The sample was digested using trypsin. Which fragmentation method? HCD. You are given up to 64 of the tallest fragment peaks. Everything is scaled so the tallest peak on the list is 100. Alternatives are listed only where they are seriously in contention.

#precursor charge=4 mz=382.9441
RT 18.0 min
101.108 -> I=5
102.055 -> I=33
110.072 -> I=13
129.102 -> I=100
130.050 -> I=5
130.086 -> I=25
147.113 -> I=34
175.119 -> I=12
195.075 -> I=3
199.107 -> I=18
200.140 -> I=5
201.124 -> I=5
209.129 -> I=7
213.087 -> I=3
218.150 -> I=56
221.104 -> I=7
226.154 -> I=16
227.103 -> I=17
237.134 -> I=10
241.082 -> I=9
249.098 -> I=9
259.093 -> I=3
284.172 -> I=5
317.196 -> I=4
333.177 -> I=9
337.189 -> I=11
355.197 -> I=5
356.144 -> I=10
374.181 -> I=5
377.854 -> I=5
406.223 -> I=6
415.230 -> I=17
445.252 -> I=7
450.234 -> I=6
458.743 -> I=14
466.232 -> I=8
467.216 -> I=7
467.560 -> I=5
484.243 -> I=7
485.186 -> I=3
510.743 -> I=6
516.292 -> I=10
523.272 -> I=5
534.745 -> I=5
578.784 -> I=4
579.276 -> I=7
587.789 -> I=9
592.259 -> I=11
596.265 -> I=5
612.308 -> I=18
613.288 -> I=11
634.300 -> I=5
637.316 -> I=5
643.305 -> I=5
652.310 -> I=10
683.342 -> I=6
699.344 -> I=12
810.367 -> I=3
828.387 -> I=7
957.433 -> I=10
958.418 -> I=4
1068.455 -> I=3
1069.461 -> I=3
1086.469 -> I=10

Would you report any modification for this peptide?
No modifications to list.

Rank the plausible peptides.
KPEEESPRKDDAK
ID confidence: 0.99

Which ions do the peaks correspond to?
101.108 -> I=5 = a1
102.055 -> I=33 = imm(E)
110.072 -> I=13 = unknown
129.102 -> I=100 = y1-H2O
130.050 -> I=5 = unknown
130.086 -> I=25 = y1-NH3
147.113 -> I=34 = y1
175.119 -> I=12 = unknown
195.075 -> I=3 = unknown
199.107 -> I=18 = internal PE-CO
200.140 -> I=5 = y2-H2O
201.124 -> I=5 = y2-NH3
209.129 -> I=7 = b2-NH3
213.087 -> I=3 = unknown
218.150 -> I=56 = y2
221.104 -> I=7 = unknown
226.154 -> I=16 = b2
227.103 -> I=17 = internal PE
237.134 -> I=10 = unknown
241.082 -> I=9 = internal EE-H2O
249.098 -> I=9 = unknown
259.093 -> I=3 = internal EE
284.172 -> I=5 = unknown
317.196 -> I=4 = unknown
333.177 -> I=9 = y3
337.189 -> I=11 = b3-H2O
355.197 -> I=5 = b3
356.144 -> I=10 = internal PEE
374.181 -> I=5 = unknown
377.854 -> I=5 = unknown
406.223 -> I=6 = y7-H2O 2+
415.230 -> I=17 = y7 2+
445.252 -> I=7 = unknown
450.234 -> I=6 = y8-NH3 2+
458.743 -> I=14 = y8 2+
466.232 -> I=8 = b4-H2O
467.216 -> I=7 = b4-NH3
467.560 -> I=5 = y12 3+
484.243 -> I=7 = b4
485.186 -> I=3 = internal PEEE
510.743 -> I=6 = unknown
516.292 -> I=10 = unknown
523.272 -> I=5 = y9 2+
534.745 -> I=5 = unknown
578.784 -> I=4 = y10-H2O 2+
579.276 -> I=7 = y10-NH3 2+
587.789 -> I=9 = y10 2+
592.259 -> I=11 = unknown
596.265 -> I=5 = unknown
612.308 -> I=18 = internal PRKDD
613.288 -> I=11 = b5
634.300 -> I=5 = unknown
637.316 -> I=5 = unknown
643.305 -> I=5 = y11-H2O 2+
652.310 -> I=10 = y11 2+
683.342 -> I=6 = internal PRKDDA
699.344 -> I=12 = unknown
810.367 -> I=3 = unknown
828.387 -> I=7 = unknown
957.433 -> I=10 = unknown
958.418 -> I=4 = unknown
1068.455 -> I=3 = unknown
1069.461 -> I=3 = unknown
1086.469 -> I=10 = unknown

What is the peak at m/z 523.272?
Ion: y9 2+. m/z: 523.272. Corresponds to the last 9 residues (ESPRKDDAK), charge 2+.

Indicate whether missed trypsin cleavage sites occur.
2 altogether: after R8 and K9.